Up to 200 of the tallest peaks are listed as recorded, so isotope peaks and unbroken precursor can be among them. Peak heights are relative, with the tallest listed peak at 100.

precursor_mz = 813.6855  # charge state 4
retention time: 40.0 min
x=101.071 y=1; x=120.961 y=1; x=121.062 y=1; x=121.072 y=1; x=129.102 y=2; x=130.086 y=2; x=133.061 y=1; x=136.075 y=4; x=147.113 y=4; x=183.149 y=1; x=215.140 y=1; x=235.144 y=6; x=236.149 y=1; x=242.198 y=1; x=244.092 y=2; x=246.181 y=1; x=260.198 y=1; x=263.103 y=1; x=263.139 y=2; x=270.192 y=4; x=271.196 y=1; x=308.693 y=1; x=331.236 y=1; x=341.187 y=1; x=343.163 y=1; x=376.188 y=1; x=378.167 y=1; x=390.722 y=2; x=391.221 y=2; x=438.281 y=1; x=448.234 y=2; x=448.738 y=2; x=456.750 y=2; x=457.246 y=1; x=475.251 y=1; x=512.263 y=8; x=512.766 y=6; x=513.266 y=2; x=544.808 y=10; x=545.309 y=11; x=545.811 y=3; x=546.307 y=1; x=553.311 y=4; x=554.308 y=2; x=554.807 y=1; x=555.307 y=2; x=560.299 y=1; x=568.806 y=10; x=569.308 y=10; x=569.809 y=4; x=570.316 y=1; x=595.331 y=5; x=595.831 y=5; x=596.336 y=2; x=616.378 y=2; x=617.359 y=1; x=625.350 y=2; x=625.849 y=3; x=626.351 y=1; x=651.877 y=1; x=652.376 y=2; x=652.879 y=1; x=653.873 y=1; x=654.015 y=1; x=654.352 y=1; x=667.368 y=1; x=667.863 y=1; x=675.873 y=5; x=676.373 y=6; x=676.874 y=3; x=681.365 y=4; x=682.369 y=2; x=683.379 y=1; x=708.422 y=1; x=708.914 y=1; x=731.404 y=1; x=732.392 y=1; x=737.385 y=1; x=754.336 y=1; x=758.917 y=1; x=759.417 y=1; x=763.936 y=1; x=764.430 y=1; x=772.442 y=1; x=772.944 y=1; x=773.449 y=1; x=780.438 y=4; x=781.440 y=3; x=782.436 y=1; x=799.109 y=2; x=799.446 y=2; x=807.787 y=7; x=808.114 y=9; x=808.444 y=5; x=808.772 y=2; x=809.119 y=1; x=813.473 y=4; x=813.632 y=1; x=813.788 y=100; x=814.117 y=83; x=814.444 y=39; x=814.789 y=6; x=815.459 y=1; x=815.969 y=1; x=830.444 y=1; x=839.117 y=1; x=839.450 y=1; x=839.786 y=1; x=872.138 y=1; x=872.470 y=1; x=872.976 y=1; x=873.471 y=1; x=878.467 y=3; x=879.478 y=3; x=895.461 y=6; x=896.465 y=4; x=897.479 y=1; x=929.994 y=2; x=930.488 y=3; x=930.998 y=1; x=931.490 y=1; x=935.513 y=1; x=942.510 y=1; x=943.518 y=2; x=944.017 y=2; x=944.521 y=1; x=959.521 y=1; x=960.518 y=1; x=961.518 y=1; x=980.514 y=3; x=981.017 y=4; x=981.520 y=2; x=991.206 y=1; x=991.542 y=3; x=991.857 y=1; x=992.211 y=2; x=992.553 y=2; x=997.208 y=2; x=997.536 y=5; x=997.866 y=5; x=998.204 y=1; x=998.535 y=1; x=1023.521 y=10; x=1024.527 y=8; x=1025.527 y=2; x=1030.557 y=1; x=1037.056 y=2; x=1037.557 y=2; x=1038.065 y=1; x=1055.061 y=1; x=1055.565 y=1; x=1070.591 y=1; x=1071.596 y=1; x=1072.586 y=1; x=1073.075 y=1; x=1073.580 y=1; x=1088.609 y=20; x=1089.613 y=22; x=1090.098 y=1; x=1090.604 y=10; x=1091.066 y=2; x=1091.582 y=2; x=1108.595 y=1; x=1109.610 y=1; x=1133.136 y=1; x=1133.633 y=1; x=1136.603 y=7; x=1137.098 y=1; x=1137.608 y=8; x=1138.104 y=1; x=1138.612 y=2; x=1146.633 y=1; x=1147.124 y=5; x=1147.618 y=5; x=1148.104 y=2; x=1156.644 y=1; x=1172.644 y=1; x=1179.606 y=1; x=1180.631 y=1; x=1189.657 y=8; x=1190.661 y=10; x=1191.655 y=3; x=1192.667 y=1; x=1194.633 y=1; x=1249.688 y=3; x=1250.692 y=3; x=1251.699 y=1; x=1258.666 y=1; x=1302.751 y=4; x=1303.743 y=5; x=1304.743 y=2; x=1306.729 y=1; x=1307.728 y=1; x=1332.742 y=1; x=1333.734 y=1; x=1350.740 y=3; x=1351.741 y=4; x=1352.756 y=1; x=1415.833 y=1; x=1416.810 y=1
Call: YVDFLVKNEALTNDINALTKEKDELEVK
Estimated probability: 0.90
Alternatives: none
Modified residues: none | Formula: C145H235N35O49 | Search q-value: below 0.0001 | Protein: Uncharacterized protein (Amuc_1229, B2URG9) | Residues: 56-83 | Protein's organism: Akkermansia muciniphila
Peak annotations: y1-H2O at 129.102; y1-NH3 at 130.086; imm. Y at 136.075; y1 at 147.113; a2 at 235.144; a2 M+1 at 236.149; y2 at 246.181; b2 at 263.139; b3 at 378.167; y5 at 617.359; y17+++ at 654.015; y17+++ M+1 at 654.352; y6 at 732.392; b6 at 737.385; y13++ at 758.917; y13++ M+1 at 759.417; y14++ at 815.459; y22+++ at 839.117; y22+++ M+1 at 839.450; y22+++ M+2 at 839.786; y23+++ at 872.138; y23+++ M+1 at 872.470; y16++ at 929.994; y16++ M+1 at 930.488; y17++ at 980.514; y17++ M+1 at 981.017; y17++ M+2 at 981.520; y26+++ at 997.208; y26+++ M+1 at 997.536; y26+++ M+2 at 997.866; y26+++ M+3 at 998.204; y18++ at 1037.056; y18++ M+1 at 1037.557; y18++ M+2 at 1038.065; y19++ at 1072.586; b10 at 1179.606
Further peaks fit a co-eluting peptide: RIPADQVDQLLTPIFDREAIK [z=3] - y2 at 260.198; b2 at 270.192; y3 at 331.236; b4 at 438.281; b5 at 553.311; y5 at 616.378; b6 at 681.365; y6 at 731.404; b7 at 780.438; b8 at 895.461; b9 at 1023.521; y9 at 1088.609; b10 at 1136.603; y10 at 1189.657; b11 at 1249.688; y11 at 1302.751; b12 at 1350.740; y12 at 1415.833

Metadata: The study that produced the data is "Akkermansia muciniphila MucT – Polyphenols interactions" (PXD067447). The sample was obtained from Akkermansia muciniphila ATCC BAA-835. Recorded for this sample: strain: MucT (ATCC BAA-835); material: cells; medium: basal medium; treatment: vehicle control; time: 21 h. Digestion: trypsin. MS/MS on Orbitrap Exploris 480, fragmentation by HCD.